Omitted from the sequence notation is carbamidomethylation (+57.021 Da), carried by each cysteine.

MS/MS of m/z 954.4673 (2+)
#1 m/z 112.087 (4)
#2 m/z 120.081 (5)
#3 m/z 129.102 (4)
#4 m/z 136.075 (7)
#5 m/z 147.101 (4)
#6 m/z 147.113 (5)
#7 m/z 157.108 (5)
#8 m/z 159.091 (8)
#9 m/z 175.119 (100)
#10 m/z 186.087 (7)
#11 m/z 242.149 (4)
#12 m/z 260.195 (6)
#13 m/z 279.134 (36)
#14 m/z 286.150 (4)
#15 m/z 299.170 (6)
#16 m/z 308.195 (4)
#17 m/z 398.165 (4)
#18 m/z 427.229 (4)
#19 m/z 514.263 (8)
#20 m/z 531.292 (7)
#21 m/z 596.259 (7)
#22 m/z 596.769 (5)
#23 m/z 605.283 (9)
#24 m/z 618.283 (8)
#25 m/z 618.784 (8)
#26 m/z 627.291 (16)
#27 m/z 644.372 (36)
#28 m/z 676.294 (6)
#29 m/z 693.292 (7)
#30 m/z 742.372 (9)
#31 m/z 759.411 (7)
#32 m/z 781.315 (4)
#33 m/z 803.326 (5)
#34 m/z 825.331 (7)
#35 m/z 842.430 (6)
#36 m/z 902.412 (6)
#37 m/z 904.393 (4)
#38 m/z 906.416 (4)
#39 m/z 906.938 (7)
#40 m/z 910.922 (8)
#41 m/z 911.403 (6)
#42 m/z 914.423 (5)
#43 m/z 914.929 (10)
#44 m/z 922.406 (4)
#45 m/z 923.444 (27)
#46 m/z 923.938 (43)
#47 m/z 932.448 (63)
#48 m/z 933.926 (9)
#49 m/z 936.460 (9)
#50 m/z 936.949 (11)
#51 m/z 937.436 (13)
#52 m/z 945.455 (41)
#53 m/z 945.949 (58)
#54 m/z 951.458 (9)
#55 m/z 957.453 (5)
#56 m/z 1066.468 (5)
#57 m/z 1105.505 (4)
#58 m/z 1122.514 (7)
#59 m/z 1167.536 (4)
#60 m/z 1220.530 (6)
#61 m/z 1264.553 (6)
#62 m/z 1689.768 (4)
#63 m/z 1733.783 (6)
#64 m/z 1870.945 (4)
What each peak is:
- imm(R-NH3), 112.087
- y(1)-H2O, 157.108
- y(1), 175.119
- b(2), 186.087
- internal-LQ, 242.149
- y(2)-H2O, 286.150
- b(3), 299.170
- b(4), 427.229
- y(4)-NH3, 514.263
- y(4), 531.292
- y(5), 644.372
- y(11)-NH3^2+, 676.294
- b(6), 693.292
- y(6)-NH3, 742.372
- y(6), 759.411
- y(7)-H2O, 842.430
- parent-H2O^2+, 945.455
- parent-NH3^2+, 945.949
- y(8)-NH3, 957.453
- b(11), 1264.553
- b(15), 1733.783
Proposed sequence: ANLQIDQINTDLNLER and a potassium ion in place of a proton (+37.956 Da), position not fixed by the fragments
Est. probability: 90%
Could also be: n/a
Protein: Myosin-9 (MYH9, P35579) | Residues: 1755-1770 | Protein's organism: Homo sapiens | Measured neutral mass: 1906.920 Da

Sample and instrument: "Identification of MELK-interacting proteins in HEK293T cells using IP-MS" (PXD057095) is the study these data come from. The sample was prepared from Homo sapiens. Sample details: strain: HEK293T; material: cell lysate; extract: anti-FLAG immunoprecipitate, 3×FLAG peptide eluate; time: 48 h after transfection. For digestion, trypsin was used. MS/MS on Q Exactive HF, fragmentation by HCD.